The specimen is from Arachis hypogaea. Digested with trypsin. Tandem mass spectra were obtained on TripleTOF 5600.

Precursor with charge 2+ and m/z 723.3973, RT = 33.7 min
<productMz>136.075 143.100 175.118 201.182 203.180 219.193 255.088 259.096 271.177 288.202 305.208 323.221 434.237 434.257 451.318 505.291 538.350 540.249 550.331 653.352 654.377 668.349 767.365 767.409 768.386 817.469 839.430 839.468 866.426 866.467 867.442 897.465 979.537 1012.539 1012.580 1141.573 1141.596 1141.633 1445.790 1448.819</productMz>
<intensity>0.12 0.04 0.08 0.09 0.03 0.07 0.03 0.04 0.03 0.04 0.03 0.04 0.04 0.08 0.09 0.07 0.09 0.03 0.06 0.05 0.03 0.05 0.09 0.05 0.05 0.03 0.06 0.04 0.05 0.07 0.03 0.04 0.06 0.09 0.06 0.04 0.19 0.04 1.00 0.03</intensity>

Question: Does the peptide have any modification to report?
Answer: Yes, it has an iTRAQ 8-plex tag on the N-terminus.

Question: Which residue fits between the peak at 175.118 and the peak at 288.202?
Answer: It works out to 113.084, which fits leucine or isoleucine (L/I) (residue mass 113.084).

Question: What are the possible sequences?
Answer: [+304.2054]-EAYVEYVLR
How sure: 0.99

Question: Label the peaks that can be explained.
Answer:
175.118: y1+
288.202: y2+
550.331: y4+
1012.539: y8+
434.257: b1+
505.291: b2+
668.349: b3+
767.409: b4+
271.177: y2-NH3+
1445.790: parent+
136.075: imm Y
305.208: cleaved tag

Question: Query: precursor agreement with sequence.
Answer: The m/z calculates to 723.4007, so the error is -4.7 ppm.

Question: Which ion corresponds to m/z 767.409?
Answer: Ion b4+ is the peak at m/z 767.409: the first 4 residues (EAYV), charge 1+.

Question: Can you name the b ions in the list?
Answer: b1, b2, b3 and b4.